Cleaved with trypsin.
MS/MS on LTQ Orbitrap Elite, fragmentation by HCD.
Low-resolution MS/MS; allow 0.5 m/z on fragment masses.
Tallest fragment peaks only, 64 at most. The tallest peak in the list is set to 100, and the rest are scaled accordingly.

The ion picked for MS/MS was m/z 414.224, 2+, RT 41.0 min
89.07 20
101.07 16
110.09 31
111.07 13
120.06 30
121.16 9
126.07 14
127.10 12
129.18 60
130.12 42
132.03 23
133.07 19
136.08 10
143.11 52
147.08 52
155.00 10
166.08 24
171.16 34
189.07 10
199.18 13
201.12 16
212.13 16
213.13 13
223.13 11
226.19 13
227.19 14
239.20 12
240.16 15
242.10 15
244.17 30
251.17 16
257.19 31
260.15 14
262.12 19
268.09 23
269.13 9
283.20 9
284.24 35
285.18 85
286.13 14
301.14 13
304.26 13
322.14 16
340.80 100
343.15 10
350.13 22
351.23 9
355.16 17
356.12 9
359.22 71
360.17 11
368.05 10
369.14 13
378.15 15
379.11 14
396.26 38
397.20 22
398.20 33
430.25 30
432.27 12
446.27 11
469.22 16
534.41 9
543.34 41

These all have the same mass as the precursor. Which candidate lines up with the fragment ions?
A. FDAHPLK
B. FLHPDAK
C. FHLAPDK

C: FHLAPDK.

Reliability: almost certain
Identified fragments: y6 2+ 340.80; b2 285.18; y3 359.22; y1-H2O 129.18; y1 147.08; y5 543.34; b3 398.20; H immonium 110.09; a2 257.19; y4 430.25; y2 262.12; b4 469.22; y3 isotope 360.17